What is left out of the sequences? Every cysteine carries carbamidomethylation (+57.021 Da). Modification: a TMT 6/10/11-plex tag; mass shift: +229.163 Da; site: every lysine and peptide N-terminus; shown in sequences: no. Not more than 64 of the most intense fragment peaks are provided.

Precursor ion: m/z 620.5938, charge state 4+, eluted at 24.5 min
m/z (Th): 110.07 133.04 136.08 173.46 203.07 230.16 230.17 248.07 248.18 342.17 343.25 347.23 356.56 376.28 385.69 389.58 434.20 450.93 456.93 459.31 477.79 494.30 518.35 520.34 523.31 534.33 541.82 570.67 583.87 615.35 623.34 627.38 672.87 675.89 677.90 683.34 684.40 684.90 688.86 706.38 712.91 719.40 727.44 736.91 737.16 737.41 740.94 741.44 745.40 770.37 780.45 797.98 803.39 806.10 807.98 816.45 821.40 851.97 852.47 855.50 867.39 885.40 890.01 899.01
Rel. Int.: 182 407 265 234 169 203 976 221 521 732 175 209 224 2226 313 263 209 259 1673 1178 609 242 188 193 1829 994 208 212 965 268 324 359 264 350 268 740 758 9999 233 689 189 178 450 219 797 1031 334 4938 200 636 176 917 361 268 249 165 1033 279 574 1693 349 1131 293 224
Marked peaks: 376.28: y1, 523.31: y2, 683.34: y3, 342.17: y3++, 770.37: y4, 385.69: y4++, 885.40: y5, 477.79: b4++, 534.33: b5++, 356.56: b5+++, 583.87: b6++, 389.58: b6+++, 627.38: b7++, 684.90: b8++, 456.93: b8+++, 741.44: b9++, 797.98: b10++, 855.50: b11++, 570.67: b11+++, 899.01: b12++, 459.31: y2-CH4SO, 706.38: y4-CH4SO, 821.40: y5-CH4SO, 867.39: y5-H2O, 434.20: y5-H2O++, 675.89: b8-H2O++, 890.01: b12-H2O++, 203.07: int. SD, 248.07: int. SC, 110.07: imm H, 133.04: imm C(cam), 230.17: whole tag
Shortlist:
1) HTKEIVSDLIDSCM(ox)K 0.99
Mods: oxidation on M14; Elemental formula: C98[13C]12H186N23[15N]3O33S2; Monoisotopic mass: 2478.3431 Da; Intensity explained: 78%; Bond coverage: 11 of 14; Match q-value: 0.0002; Measured neutral mass: 2478.346 Da; Order taken from the database: H1-E4

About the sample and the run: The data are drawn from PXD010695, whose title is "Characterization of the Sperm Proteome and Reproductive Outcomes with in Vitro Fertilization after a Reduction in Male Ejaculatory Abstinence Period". The sample was taken from Homo sapiens. Conditions of this sample: material: sperm from semen; clinical group: normal. The enzyme used for digestion was trypsin. The spectra come from Orbitrap Fusion, and fragmentation was by HCD.